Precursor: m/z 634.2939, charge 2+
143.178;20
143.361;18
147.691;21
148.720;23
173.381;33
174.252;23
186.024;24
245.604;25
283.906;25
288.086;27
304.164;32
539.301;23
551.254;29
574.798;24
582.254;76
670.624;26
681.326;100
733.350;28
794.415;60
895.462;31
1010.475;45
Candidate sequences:
1. Q[+0.9840]GADTLVYDQ[+0.9840]R: 0.95
Mods: deamidation on Q1 and deamidation on Q10; Formula: C53H82N14O22; Calculated monoisotopic mass: 1266.5728 Da; Precursor mass error: +0.3 ppm; Share of listed intensity explained: 48%; Cleavages seen: 6 of 10; Source protein: 2,3-dehydroadipyl-CoA hydratase (paaF1, A0A0D8FZ04); Position in protein: 76-86; Organism: Ferrimicrobium acidiphilum; Stretches of unproven order: Q1-A3, Y8-D9, Q10-R11
Assignments:
- y2, 304.164
- y4, 582.254
- y5, 681.326
- y6, 794.415
- y7, 895.462
- y8, 1010.475

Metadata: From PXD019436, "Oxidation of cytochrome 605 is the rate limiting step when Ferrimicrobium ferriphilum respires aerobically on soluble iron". Sample species: Ferrimicrobium acidiphilum DSM 19497. The sample: strain: DSM 19497; material: cells. Digested with trypsin. The instrument was Orbitrap Fusion, and the fragmentation method was HCD.